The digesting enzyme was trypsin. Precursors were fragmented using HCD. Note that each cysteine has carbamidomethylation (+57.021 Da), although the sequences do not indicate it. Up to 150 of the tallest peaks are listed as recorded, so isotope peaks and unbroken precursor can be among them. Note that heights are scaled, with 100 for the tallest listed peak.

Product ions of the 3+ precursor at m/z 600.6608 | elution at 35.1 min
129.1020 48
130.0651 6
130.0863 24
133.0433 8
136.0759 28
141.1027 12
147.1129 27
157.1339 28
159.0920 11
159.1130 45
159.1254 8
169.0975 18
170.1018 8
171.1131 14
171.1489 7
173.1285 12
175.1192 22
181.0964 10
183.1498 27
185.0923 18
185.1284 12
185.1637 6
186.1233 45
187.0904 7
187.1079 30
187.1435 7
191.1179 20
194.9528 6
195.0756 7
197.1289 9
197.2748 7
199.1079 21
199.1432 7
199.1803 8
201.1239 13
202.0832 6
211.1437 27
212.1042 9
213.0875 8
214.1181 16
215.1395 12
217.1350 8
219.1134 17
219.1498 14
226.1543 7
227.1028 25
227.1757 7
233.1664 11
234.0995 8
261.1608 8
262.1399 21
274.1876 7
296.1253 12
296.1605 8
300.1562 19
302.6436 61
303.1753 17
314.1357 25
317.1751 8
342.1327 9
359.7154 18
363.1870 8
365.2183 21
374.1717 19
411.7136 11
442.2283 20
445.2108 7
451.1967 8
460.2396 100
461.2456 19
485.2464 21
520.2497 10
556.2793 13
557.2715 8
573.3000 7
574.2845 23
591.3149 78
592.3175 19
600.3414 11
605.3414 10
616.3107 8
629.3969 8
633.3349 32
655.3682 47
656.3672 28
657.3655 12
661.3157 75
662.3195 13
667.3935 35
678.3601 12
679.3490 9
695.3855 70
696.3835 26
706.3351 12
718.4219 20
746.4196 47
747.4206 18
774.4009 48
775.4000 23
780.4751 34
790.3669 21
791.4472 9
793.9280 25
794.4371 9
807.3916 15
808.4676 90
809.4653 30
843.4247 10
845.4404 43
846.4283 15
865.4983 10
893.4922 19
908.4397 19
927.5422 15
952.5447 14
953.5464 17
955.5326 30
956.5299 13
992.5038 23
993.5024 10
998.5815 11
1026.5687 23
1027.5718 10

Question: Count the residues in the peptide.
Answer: Length: 16 residues.

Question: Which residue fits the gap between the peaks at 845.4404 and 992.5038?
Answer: The gap is 147.0634, which matches phenylalanine (F), residue mass 147.0684.

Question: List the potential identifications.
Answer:
* NVDRPIIFALSNPTDK (confidence 99%)

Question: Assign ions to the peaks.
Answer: 147.11: y1, 262.14: y2, 363.19: y3, 460.24: y4, 574.28: y5, 661.32: y6, 774.40: y7, 845.44: y8, 992.50: y9, 793.93: y14²⁺, 214.12: b2, 485.25: b4, 695.39: b6, 808.47: b7, 955.53: b8, 1026.57: b9, 129.10: y1-H2O, 130.09: y1-NH3, 442.23: y4-H2O, 556.28: y5-H2O, 678.36: b6-NH3, 791.45: b7-NH3, 605.34: b11-NH3²⁺, 186.12: a2, 780.48: a7, 927.54: a8, 998.58: a9, 296.13: int. PTD-H2O, 314.14: int. PTD, 461.25: y4 M+1, 662.32: y6 M+1, 696.38: b6 M+1, 775.40: y7 M+1, 809.47: b7 M+1, 956.53: b8 M+1, 993.50: y9 M+1, 1027.57: b9 M+1
Further peaks fit a co-eluting peptide: AYRELLFTTDPEFAK (3+, m/z 600.98): 365.22: y3, 520.25: b4, 591.31: y5, 633.33: b5, 746.42: b6, 807.39: y7, 893.49: b7, 908.44: y8